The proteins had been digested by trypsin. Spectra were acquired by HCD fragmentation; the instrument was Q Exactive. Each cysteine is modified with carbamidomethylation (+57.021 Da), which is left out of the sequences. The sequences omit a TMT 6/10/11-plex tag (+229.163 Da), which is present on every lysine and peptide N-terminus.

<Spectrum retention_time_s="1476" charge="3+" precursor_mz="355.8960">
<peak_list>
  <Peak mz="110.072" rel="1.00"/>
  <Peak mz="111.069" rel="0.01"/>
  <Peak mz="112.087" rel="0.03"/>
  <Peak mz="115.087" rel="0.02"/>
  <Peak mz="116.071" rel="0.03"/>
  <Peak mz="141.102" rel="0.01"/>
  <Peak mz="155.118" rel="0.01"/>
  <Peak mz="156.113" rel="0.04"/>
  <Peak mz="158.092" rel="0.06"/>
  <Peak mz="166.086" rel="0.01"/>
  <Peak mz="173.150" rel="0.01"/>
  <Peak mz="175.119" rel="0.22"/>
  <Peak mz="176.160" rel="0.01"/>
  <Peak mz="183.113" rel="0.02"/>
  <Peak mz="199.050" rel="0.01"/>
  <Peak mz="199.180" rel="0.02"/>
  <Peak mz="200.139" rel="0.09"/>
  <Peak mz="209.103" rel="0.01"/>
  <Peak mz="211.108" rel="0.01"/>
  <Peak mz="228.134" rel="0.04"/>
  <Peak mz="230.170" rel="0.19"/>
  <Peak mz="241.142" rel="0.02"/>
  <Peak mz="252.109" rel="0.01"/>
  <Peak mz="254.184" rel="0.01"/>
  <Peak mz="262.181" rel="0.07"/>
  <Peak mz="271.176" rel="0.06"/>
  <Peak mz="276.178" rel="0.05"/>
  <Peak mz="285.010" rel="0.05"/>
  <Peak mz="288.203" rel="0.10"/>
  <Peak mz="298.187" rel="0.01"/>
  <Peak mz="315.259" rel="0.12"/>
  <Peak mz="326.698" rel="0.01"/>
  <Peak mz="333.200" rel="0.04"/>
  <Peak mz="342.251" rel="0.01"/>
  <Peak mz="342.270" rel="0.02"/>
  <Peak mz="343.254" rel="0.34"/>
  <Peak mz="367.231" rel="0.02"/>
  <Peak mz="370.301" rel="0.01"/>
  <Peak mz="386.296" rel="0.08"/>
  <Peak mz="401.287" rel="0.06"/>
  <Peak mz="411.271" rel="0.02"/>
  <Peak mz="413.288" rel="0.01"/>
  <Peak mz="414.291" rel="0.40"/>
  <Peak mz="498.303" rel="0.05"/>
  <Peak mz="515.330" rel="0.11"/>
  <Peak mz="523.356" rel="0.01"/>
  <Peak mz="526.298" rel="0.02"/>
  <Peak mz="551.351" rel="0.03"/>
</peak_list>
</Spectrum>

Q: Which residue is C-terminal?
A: That is arginine (R).

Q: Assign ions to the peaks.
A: immonium H (110.072) | immonium R-NH3 (112.087) | y1-NH3 (158.092) | y1 (175.119) | int NI-CO (200.139) | int AH (209.103) | int NI (228.134) | cleaved tag (230.170) | int HN (252.109) | y2-NH3 (271.176) | b3 2+ (276.178) | y2 (288.203) | a1 (315.259) | y5 2+ (326.698) | b4 2+ (333.200) | b1 (343.254) | a2 (386.296) | y3 (401.287) | b2 (414.291) | y4-NH3 (498.303) | y4 (515.330) | a3 (523.356) | b3 (551.351)

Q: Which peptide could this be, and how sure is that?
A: LAHNILR (almost certain, 99%)

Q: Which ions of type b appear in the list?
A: b1, b2, b3 and b4.